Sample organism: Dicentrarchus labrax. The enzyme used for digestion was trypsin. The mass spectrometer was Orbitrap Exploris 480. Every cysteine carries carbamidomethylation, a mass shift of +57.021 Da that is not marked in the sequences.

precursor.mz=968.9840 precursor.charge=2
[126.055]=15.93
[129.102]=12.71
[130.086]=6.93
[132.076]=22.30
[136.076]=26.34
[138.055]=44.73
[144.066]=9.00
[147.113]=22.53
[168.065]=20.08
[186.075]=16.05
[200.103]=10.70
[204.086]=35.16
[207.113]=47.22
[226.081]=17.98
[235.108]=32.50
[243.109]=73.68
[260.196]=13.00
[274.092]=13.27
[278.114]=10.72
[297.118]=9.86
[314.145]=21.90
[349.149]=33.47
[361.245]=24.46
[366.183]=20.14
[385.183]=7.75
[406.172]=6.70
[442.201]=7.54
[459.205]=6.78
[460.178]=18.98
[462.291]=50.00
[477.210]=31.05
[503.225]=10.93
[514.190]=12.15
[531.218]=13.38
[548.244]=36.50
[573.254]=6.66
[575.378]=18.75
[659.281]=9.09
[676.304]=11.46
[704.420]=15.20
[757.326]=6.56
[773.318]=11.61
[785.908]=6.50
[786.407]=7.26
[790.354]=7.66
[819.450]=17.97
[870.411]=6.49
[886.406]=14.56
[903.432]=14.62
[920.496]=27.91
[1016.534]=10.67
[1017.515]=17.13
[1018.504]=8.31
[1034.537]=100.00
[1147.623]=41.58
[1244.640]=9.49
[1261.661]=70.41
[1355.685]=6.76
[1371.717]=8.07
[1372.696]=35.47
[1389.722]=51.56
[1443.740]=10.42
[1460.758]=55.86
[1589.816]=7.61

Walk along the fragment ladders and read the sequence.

In neutral form, the 2+ precursor at m/z 968.9840 has a mass of 1935.953 Da.

y ions read from the C-terminal end; the starting point is water plus a proton (19.018):
y1 147.113: +128.095 = K
y2 260.196: +113.083 = L/I
y3 361.245: +101.049 = T
y4 462.291: +101.046 = T
y5 575.378: +113.087 = L/I
y6 704.420: +129.042 = E
y7 819.450: +115.030 = D
y8 920.496: +101.046 = T
y9 1034.537: +114.041 = N
y10 1147.623: +113.086 = L/I
y11 1261.661: +114.038 = N
y12 1389.722: +128.061 = Q
y13 1460.758: +71.036 = A
Mass difference, last y ion to MH+: 476.20 = an unresolved gap

b ladder from the N-terminus, baseline proton = 1.007:
b2 235.108: +234.101 = a mass that would fit A + Y, or F + S, or H + P
b3 349.149: +114.041 = N
b4 477.210: +128.061 = Q
b5 548.244: +71.034 = A
b6 676.304: +128.060 = Q
b7 790.354: +114.050 = N
b8 903.432: +113.078 = L/I

Combined: (234.101 Da)NQAQNLNTDELTTLK. These steps give only the mass of each gap. Leu and Ile weigh the same, so both are written L.

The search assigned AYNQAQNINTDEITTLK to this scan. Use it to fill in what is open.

Gap 234.101 -> AY (234.100)
Calculated mass 1935.954 Da; observed 1935.953 Da.

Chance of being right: 0.99
Labelled peaks:
1034.54,y9
243.11,int NQ
1261.66,y11
1460.76,y13
1389.72,y12
462.29,y4
207.11,a2
1147.62,y10
548.24,b5
1372.70,y12-NH3
349.15,b3
235.11,b2
477.21,b4
920.50,y8
136.08,imm(Y)
361.25,y3
147.11,y1
314.15,int NQA
460.18,b4-NH3
575.38,y5
819.45,y7
1017.52,y9-NH3
704.42,y6
903.43,b8
886.41,b8-NH3
531.22,b5-NH3
260.20,y2
129.10,y1-H2O
773.32,b7-NH3
676.30,b6
278.11,int YN
200.10,int QA
1016.53,y9-H2O
1443.74,y13-NH3
1244.64,y11-NH3
659.28,b6-NH3
1371.72,y12-H2O
790.35,b7
442.20,int NQAQ
786.41,y14-NH3 2+
130.09,y1-NH3
459.21,b4-H2O
406.17,int YNQ
785.91,y14-H2O 2+